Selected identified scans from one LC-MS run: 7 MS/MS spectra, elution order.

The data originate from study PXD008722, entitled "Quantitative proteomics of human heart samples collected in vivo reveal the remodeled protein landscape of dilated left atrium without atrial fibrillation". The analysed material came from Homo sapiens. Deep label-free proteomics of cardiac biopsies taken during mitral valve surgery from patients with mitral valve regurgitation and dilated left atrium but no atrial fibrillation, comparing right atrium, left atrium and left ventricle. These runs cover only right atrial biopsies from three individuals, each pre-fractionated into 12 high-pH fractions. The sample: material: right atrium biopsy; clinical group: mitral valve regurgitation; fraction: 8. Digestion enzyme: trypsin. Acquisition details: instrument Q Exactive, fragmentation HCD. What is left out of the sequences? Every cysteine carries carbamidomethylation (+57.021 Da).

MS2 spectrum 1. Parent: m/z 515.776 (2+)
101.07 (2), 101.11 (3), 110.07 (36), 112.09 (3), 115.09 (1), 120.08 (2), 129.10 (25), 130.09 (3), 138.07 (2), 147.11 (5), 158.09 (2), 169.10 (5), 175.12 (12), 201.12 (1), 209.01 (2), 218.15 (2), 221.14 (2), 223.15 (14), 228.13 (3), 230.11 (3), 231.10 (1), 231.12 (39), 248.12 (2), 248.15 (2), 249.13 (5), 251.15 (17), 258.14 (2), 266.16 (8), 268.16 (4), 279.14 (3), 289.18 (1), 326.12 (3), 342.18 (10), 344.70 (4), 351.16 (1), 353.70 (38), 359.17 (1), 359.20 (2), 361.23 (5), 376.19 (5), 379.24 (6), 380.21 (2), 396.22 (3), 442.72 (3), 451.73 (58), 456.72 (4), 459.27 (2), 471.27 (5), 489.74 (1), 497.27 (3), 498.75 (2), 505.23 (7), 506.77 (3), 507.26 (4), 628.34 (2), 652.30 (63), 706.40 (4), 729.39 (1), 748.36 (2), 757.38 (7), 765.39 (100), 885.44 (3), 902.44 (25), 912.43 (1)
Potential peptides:
1) KHLFENSR (firm, 99%)
What each peak is:
mz,ion
175.12,y1 +R
376.19,y3 +NS
505.23,y4 +E
652.30,y5 +F
765.39,y6 +L
902.44,y7 +H
451.73,y7^2
266.16,b2 +KH
379.24,b3 +L
158.09,y1-NH3
359.17,y3-NH3
748.36,y6-NH3
442.72,y7-H2O^2
248.15,b2-H2O
249.13,b2-NH3
361.23,b3-H2O
101.11,a1
506.77,parent-H2O^2
507.26,parent-NH3^2
223.15,internal HL-CO
251.15,internal HL
110.07,imm H
112.09,imm R-NH3
120.08,imm F

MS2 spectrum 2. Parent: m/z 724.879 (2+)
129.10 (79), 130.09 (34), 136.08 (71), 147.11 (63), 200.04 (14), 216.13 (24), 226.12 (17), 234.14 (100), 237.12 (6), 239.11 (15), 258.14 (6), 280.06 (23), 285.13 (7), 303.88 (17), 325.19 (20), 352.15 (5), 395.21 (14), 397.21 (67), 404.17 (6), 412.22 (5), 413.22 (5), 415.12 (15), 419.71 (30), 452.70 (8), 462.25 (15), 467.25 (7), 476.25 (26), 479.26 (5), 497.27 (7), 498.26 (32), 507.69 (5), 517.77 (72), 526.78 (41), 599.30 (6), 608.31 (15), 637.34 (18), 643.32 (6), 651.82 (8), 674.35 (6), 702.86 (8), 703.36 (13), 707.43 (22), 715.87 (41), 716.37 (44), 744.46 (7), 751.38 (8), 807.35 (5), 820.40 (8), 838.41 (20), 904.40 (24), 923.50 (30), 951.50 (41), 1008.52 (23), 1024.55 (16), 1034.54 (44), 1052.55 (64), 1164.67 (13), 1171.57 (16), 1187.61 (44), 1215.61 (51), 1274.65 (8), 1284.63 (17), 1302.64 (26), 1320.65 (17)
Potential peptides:
1) THRIENSLTYSK (firm, 99%)
What each peak is:
mz,ion
147.11,y1 +K
234.14,y2 +S
397.21,y3 +Y
498.26,y4 +T
674.35,y11^2
239.11,b2 +TH
395.21,b3 +R
637.34,b5 +IE
751.38,b6 +N
838.41,b7 +S
419.71,b7^2
951.50,b8 +L
476.25,b8^2
1052.55,b9 +T
526.78,b9^2
1215.61,b10 +Y
608.31,b10^2
1302.64,b11 +S
651.82,b11^2
129.10,y1-H2O
130.09,y1-NH3
216.13,y2-H2O
820.40,b7-H2O
467.25,b8-H2O^2
1034.54,b9-H2O
517.77,b9-H2O^2
599.30,b10-H2O^2
1284.63,b11-H2O
923.50,a8
1024.55,a9
1187.61,a10
1274.65,a11
715.87,parent-H2O^2
716.37,parent-NH3^2
352.15,internal TYS
136.08,imm Y

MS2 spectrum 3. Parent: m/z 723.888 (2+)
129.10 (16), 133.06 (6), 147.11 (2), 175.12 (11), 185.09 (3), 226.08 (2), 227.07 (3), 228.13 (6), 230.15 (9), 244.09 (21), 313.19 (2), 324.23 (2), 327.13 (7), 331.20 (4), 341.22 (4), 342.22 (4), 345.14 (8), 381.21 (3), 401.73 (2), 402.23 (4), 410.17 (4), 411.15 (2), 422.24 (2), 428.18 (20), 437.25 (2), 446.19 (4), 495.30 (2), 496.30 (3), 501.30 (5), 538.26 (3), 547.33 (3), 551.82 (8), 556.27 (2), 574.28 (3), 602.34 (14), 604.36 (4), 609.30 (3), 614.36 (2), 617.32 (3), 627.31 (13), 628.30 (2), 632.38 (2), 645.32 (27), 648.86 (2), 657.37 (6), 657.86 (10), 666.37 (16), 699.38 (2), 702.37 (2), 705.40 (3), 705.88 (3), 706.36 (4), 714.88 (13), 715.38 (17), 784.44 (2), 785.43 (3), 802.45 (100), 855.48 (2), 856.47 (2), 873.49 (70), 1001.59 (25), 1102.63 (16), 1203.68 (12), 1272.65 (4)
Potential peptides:
1) DQTTKAPTGPFKR (firm, 99%)
What each peak is:
mz,ion
175.12,y1 +R
547.33,y4 +PFK
604.36,y5 +G
705.40,y6 +T
802.45,y7 +P
401.73,y7^2
873.49,y8 +A
437.25,y8^2
1001.59,y9 +K
501.30,y9^2
1102.63,y10 +T
551.82,y10^2
1203.68,y11 +T
602.34,y11^2
666.37,y12^2 +Q
244.09,b2 +DQ
345.14,b3 +T
446.19,b4 +T
574.28,b5 +K
645.32,b6 +A
1272.65,b12
784.44,y7-H2O
785.43,y7-NH3
855.48,y8-H2O
856.47,y8-NH3
657.37,y12-H2O^2
657.86,y12-NH3^2
226.08,b2-H2O
227.07,b2-NH3
327.13,b3-H2O
428.18,b4-H2O
556.27,b5-H2O
627.31,b6-H2O
617.32,a6
714.88,parent-H2O^2
715.38,parent-NH3^2
230.15,internal TK
313.19,internal TTK-H2O
331.20,internal TTK
402.23,internal TTKA

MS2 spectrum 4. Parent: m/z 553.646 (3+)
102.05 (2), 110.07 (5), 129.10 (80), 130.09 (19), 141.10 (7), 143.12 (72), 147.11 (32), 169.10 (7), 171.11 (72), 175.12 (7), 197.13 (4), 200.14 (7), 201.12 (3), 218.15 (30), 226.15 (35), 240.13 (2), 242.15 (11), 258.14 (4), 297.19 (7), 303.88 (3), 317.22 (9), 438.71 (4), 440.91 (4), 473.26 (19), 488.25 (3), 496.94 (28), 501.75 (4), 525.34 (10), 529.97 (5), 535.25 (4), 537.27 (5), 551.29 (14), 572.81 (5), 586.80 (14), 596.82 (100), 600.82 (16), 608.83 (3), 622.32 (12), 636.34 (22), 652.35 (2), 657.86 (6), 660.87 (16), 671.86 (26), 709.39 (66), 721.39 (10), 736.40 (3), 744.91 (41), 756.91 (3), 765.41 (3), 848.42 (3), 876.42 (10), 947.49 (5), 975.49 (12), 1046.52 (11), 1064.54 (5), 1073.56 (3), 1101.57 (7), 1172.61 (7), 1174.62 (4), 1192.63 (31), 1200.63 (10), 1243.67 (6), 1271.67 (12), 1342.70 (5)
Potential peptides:
1) AVAPKPSSRGEYVVAK (firm, 99%)
What each peak is:
mz,ion
147.11,y1 +K
218.15,y2 +A
317.22,y3 +V
765.41,y7
1192.63,y11
596.82,y11^2
660.87,y12^2 +K
709.39,y13^2 +P
473.26,y13^3
744.91,y14^2 +A
496.94,y14^3
529.97,y15^3 +V
171.11,b2 +AV
242.15,b3 +A
622.32,b12^2
1342.70,b13 +V
671.86,b13^2
721.39,b14^2 +V
756.91,b15^2 +A
129.10,y1-H2O
130.09,y1-NH3
200.14,y2-H2O
201.12,y2-NH3
1174.62,y11-H2O
652.35,y12-NH3^2
736.40,y14-NH3^2
143.12,a2
141.10,internal AP-CO
169.10,internal AP
226.15,internal PK
297.19,internal APK
102.05,imm E

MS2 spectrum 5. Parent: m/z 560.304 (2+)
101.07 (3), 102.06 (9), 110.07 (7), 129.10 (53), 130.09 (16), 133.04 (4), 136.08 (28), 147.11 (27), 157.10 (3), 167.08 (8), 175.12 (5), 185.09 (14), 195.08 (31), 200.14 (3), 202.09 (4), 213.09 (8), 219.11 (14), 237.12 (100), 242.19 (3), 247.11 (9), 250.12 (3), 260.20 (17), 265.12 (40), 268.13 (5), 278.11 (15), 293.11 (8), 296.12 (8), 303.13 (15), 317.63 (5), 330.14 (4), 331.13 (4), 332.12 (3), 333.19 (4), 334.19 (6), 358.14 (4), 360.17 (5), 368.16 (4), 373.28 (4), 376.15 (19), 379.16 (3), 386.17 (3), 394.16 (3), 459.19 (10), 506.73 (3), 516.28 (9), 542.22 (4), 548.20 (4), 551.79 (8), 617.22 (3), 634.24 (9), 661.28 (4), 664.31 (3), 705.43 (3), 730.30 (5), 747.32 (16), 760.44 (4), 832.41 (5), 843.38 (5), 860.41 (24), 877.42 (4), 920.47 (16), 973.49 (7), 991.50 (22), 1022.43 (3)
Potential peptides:
1) KACNCLLLK (firm, 99%)
What each peak is:
mz,ion
147.11,y1 +K
260.20,y2 +L
373.28,y3 +L
760.44,y6 +NCL
920.47,y7 +C
991.50,y8 +A
200.14,b2 +KA
360.17,b3 +C
634.24,b5 +NC
317.63,b5^2
747.32,b6 +L
860.41,b7 +L
973.49,b8 +L
129.10,y1-H2O
130.09,y1-NH3
242.19,y2-H2O
617.22,b5-NH3
730.30,b6-NH3
843.38,b7-NH3
832.41,a7
551.79,parent-NH3^2
548.20,internal CNCL
133.04,imm C(cam)

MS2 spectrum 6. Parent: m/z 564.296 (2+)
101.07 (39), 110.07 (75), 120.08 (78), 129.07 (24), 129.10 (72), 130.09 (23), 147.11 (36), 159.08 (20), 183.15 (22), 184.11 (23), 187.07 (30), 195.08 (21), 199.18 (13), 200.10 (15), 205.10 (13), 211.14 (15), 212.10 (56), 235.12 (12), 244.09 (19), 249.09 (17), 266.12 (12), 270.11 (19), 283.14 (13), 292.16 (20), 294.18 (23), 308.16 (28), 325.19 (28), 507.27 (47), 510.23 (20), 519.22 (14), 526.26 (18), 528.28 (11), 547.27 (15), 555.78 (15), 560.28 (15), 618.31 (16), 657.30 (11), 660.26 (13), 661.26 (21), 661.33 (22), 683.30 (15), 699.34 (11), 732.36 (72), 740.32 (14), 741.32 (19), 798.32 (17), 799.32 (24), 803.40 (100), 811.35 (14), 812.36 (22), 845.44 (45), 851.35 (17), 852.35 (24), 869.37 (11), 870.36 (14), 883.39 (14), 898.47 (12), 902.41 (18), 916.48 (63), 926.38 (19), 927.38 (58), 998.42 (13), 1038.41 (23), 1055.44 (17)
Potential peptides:
1) NPLAATHEFK (firm, 99%)
What each peak is:
mz,ion
147.11,y1 +K
294.18,y2 +F
560.28,y4 +HE
661.33,y5 +T
732.36,y6 +A
803.40,y7 +A
916.48,y8 +L
507.27,y9^2 +P
212.10,b2 +NP
325.19,b3 +L
129.10,y1-H2O
130.09,y1-NH3
898.47,y8-H2O
195.08,b2-NH3
308.16,b3-NH3
184.11,a2
555.78,parent-NH3^2
183.15,internal PL-CO
211.14,internal PL
110.07,imm H
120.08,imm F

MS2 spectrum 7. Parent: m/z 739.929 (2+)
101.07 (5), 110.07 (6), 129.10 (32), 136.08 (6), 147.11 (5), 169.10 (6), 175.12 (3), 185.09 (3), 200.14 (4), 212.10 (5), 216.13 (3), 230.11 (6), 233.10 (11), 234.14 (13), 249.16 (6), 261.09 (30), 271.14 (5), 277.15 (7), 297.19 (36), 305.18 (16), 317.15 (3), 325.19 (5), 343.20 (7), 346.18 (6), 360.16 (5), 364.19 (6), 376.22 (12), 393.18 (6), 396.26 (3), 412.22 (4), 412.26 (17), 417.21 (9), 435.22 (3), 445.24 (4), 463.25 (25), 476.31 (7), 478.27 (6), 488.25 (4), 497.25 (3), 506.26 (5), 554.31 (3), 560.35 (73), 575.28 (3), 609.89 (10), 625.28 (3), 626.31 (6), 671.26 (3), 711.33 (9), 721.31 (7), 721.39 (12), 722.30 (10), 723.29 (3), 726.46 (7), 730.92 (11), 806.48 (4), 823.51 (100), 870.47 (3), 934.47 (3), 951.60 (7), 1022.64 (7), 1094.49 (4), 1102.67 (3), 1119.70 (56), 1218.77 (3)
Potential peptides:
1) EMVPAKPPKGLVGR (firm, 99%)
What each peak is:
mz,ion
175.12,y1 +R
726.46,y7
823.51,y8 +P
412.26,y8^2
951.60,y9 +K
476.31,y9^2
1022.64,y10 +A
1119.70,y11 +P
560.35,y11^2
1218.77,y12 +V
609.89,y12^2
261.09,b2 +EM
360.16,b3 +V
806.48,y8-NH3
1102.67,y11-NH3
417.21,b8-NH3^2
233.10,a2
730.92,parent-H2O^2
169.10,internal PA
200.14,internal AK
297.19,internal PAK
396.26,internal VPAK